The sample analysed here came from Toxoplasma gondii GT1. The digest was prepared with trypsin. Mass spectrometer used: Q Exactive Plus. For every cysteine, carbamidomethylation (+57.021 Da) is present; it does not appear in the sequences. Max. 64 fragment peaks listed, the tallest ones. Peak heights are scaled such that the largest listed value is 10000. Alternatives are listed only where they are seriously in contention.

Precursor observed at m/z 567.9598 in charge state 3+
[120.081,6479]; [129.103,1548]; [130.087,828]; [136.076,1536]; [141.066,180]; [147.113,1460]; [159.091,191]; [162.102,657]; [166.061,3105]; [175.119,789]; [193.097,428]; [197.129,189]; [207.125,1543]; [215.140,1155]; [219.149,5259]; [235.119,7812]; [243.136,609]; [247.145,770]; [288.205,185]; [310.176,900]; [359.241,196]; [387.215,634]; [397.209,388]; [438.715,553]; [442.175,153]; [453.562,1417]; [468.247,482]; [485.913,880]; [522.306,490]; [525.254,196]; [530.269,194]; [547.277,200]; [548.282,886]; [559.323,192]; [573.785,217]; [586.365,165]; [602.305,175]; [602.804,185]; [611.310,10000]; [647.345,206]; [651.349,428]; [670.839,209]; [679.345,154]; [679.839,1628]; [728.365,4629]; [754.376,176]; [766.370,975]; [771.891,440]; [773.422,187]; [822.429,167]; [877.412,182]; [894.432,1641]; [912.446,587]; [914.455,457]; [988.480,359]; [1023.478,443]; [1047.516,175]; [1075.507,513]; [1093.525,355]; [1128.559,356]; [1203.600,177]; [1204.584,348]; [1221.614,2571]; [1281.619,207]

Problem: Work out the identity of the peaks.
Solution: 147.113 -> y1 | 310.176 -> y2 | 397.209 -> y3 | 468.247 -> y4 | 1221.614 -> y10 | 611.310 -> y10^2 | 679.839 -> y11^2 | 453.562 -> y11^3 | 728.365 -> y12^2 | 485.913 -> y12^3 | 247.145 -> b2 | 129.103 -> y1-18 | 130.087 -> y1-17 | 1203.600 -> y10-18 | 1204.584 -> y10-17 | 602.305 -> y10-18^2 | 670.839 -> y11-18^2 | 219.149 -> a2 | 197.129 -> int(VP) | 207.125 -> int(PH-28) | 235.119 -> int(PH) | 754.376 -> int(PIREEE) | 120.081 -> imm. F | 136.076 -> imm. Y | 602.804 -> y10-18^2+i

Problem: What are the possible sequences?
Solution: FVPHPIREEEASYK, 0.99